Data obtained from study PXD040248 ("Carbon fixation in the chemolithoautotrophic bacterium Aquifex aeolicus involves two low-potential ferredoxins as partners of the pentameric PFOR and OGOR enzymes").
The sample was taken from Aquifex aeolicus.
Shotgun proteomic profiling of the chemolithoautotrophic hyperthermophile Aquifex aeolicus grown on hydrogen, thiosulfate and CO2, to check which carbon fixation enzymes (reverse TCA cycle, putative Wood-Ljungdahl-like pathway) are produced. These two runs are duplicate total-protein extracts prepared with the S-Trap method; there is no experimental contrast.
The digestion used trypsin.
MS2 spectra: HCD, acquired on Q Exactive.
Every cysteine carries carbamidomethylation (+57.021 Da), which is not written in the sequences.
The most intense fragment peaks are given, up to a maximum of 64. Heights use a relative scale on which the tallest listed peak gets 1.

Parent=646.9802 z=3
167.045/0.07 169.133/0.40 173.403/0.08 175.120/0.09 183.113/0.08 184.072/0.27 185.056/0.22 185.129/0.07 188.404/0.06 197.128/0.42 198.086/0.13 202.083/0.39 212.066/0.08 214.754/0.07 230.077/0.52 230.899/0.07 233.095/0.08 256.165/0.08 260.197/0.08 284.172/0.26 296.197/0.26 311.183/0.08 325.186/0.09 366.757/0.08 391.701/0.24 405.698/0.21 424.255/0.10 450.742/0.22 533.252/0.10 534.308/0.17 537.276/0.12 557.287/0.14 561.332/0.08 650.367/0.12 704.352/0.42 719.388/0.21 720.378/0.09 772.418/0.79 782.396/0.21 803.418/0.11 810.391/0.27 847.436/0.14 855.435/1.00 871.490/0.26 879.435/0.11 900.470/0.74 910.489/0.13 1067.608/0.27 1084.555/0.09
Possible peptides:
1. NDPGRPEICPVFSWHK: 90%
PTMs: only the fixed ones
Theoretical neutral mass: 1937.9207 Da
Mass error: -1.0 ppm
Bond coverage: 7 of 15
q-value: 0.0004
Protein: Tryptophan--tRNA ligase (trpS, O67115)
Protein's organism: Aquifex aeolicus
Measured neutral mass: 1937.919 Da
Fragment annotation:
202.08,a2
212.07,b2-H2O
230.08,b2
284.17,y2
311.18,internal-PGR
450.74,y7²⁺
537.28,internal-PGRPE
557.29,y4
650.37,internal-PGRPEI
704.35,y5
803.42,y6
855.44,y14²⁺
879.44,b8
900.47,y7
Likely also present: AGVPVVPGSDGVLK (2+), giving y2 260.20, b4 325.19, b5 424.26, y8 772.42, y9 871.49, y11 1067.61